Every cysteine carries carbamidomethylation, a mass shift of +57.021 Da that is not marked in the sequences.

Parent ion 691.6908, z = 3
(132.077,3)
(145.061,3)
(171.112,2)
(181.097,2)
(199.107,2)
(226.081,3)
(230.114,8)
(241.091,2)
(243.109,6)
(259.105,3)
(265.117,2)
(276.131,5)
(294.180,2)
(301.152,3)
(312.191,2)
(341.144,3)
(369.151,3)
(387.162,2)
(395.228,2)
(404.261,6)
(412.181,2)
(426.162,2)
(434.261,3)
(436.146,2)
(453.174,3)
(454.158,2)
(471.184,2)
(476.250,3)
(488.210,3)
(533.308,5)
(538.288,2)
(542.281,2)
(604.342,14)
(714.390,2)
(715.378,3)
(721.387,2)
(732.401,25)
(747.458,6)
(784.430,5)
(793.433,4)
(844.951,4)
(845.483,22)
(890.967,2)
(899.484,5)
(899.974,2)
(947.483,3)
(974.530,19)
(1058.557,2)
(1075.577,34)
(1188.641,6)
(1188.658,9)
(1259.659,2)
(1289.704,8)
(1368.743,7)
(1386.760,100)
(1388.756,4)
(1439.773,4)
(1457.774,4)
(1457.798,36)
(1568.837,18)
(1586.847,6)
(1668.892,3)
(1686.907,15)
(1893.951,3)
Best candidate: GSNQTQAPTLTEIQAETRK (firm)
Modified residues: none
Chemical formula: C85H145N27O33
Cleavages seen: 15 of 18
Order not fixed by the main ion series: G1-S2, T17-K19
Fragment assignments:
ion	m/z
y3	404.261
y4	533.308
y5	604.342
y6	732.401
y7	845.483
y8	974.530
y9	1075.577
y9^2	538.288
y10	1188.658
y11	1289.704
y12	1386.760
y13	1457.798
y14^2	793.433
y15	1686.907
b2	145.061
b3	259.105
b4	387.162
b5	488.210
y6-H2O	714.390
y6-NH3	715.378
y9-NH3	1058.557
y12-H2O	1368.743
y13-H2O	1439.773
y14-NH3	1568.837
y14-H2O^2	784.430
y15-H2O	1668.892
y16-NH3^2	899.484
b3-H2O	241.091
b4-H2O	369.151
b5-NH3	471.184
internal PT-CO	171.112
internal PT-H2O	181.097
internal PT	199.107
internal QT	230.114
internal NQ	243.109
internal PTL-H2O	294.180
internal TQA	301.152
internal PTL	312.191
internal PTLTE	542.281

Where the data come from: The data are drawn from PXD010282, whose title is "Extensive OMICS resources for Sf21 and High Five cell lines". The study covers Spodoptera frugiperda and Trichoplusia ni. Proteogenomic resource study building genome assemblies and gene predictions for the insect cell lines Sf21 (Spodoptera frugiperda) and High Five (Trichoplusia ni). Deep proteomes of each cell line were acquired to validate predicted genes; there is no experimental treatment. The sample: strain: High Five; material: cells; extract: tryptic peptides, high pH reversed-phase prefractionated; method: MaxQuant Andromeda peak list, HCD FTMS. Protein digestion was performed with trypsin. Charge deconvolution was applied to those fragments whose charge was readable.